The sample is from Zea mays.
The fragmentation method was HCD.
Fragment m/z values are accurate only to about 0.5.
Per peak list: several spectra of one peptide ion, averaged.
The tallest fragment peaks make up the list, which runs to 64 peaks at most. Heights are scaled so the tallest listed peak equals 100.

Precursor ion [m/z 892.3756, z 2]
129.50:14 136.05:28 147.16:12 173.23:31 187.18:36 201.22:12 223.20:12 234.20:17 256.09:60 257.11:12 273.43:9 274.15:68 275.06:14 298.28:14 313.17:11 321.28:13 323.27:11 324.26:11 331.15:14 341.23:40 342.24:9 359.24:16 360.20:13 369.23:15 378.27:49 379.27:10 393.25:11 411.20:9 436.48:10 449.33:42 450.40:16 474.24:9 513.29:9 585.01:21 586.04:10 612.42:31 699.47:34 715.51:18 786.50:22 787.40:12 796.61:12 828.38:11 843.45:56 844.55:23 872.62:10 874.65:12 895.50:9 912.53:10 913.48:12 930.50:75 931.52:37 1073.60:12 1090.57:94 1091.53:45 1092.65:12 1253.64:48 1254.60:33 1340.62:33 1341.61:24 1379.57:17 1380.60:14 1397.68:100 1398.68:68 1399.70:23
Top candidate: ADSIGSYC[Carbamidomethyl]SGSSYAGSSK
Match probability: 99%
Modifications: carbamidomethylation on C8 | Elemental formula: C72H110N20O31S | Calculated mass: 1782.7367 Da | Bond coverage: 16 of 17 | Residues the ladder does not order: A1-D2
Fragment matches:
129.50 14 none
136.05 28 imm Y
147.16 12 y1
173.23 31 none
187.18 36 b2
201.22 12 none
223.20 12 none
234.20 17 y2
256.09 60 none
257.11 12 none
273.43 9 none
274.15 68 b3
275.06 14 none
298.28 14 none
313.17 11 none
321.28 13 y3
323.27 11 none
324.26 11 none
331.15 14 none
341.23 40 none
342.24 9 none
359.24 16 a4
360.20 13 none
369.23 15 b4-H2O
378.27 49 y4
379.27 10 y4 13C
393.25 11 none
411.20 9 none
436.48 10 none
449.33 42 y5
450.40 16 y5 13C
474.24 9 none
513.29 9 b6-H2O
585.01 21 none
586.04 10 none
612.42 31 y6
699.47 34 y7
715.51 18 none
786.50 22 y8
787.40 12 y8 13C
796.61 12 none
828.38 11 none
843.45 56 y9
844.55 23 y9 13C
872.62 10 none
874.65 12 none
895.50 9 none
912.53 10 y10-H2O
913.48 12 y10-NH3 or a9
930.50 75 y10
931.52 37 y10 13C
1073.60 12 none
1090.57 94 y11
1091.53 45 y11 13C
1092.65 12 none
1253.64 48 y12
1254.60 33 y12 13C
1340.62 33 y13
1341.61 24 y13 13C
1379.57 17 none
1380.60 14 none
1397.68 100 y14
1398.68 68 y14 13C
1399.70 23 none